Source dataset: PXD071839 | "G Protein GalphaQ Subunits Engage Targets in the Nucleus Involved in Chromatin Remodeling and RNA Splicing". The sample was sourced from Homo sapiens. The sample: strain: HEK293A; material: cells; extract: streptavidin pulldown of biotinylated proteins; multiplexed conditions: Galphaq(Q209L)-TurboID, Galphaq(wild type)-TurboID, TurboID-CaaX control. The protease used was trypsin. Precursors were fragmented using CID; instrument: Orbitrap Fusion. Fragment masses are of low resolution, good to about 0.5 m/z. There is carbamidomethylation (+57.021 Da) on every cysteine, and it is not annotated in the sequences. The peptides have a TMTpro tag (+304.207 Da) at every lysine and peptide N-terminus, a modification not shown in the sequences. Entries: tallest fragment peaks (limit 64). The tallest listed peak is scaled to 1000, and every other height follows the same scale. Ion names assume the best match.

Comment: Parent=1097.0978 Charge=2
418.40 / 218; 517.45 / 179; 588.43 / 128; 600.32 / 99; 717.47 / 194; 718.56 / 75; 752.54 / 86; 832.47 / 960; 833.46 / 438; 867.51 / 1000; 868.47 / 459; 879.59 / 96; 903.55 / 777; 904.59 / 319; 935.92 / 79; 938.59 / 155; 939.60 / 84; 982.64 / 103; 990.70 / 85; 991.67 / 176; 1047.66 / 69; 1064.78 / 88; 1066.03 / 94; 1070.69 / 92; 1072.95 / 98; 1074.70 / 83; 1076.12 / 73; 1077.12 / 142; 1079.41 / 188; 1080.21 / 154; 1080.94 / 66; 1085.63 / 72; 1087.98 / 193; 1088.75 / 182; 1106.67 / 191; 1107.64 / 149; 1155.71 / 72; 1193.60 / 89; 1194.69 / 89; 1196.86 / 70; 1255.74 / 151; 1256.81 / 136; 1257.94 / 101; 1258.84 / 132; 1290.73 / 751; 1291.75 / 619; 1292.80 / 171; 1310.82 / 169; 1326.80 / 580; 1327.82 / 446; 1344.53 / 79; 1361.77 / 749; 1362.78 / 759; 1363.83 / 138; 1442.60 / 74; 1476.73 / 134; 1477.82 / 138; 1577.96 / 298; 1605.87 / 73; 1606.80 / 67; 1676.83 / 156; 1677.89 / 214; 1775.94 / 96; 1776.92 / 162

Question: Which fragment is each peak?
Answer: 867.51 y9, 938.59 y10, 1106.67 y12, 1193.60 y13, 1290.73 y14, 1361.77 y15, 1476.73 y16, 1605.87 y17, 1676.83 y18, 1775.94 y19, 418.40 b1, 517.45 b2, 588.43 b3, 717.47 b4, 832.47 b5, 903.55 b6, 1255.74 b10, 1326.80 b11, 752.54 y8-H2O, 991.67 y11-H2O, 879.59 y19-H2O++, 982.64 b7-H2O, 1087.98 prec-H2O++, 718.56 b4 isotope, 833.46 b5 isotope, 868.47 y9 isotope, 904.59 b6 isotope, 939.60 y10 isotope, 1107.64 y12 isotope, 1256.81 b10 isotope, 1291.75 y14 isotope, 1327.82 b11 isotope, 1362.78 y15 isotope, 1477.82 y16 isotope, 1606.80 y17 isotope

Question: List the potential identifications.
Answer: LVAEDAPSPAAPPLSSGGPR
Estimated probability: 99%

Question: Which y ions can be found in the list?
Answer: y9, y10, y12, y13, y14, y15, y16, y17, y18 and y19.

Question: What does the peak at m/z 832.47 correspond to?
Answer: The ion at m/z 832.47 is b5, corresponding to the first 5 residues (LVAED), charge 1+.

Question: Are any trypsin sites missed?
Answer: Missed cleavages: none.